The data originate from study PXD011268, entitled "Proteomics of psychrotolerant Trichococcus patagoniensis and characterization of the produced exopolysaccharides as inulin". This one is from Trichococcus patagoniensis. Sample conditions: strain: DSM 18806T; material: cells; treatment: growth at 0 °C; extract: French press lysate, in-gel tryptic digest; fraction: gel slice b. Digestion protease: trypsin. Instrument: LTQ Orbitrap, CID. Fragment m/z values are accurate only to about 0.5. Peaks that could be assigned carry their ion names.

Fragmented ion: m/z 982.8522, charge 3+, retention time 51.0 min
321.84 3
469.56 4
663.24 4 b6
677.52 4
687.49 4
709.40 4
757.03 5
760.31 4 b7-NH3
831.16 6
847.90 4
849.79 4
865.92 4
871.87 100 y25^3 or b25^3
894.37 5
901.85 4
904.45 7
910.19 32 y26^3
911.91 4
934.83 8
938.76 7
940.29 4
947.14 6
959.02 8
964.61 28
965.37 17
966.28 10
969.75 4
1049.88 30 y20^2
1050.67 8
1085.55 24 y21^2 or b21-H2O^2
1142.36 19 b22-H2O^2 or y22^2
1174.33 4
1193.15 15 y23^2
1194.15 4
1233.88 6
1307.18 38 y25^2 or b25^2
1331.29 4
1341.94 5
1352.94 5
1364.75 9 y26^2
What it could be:
- AFDPMTNAPSEVSAAQLKELSLKIASLD	strong
Modified residues: none
Calculated monoisotopic mass: 2945.5056 Da
Precursor error: +9.9 ppm
Cleavages seen: 4 of 27
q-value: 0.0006
Protein's organism: Trichococcus patagoniensis
Stretches of unproven order: A1-F2, D3-M5, N7-A8, P9-D28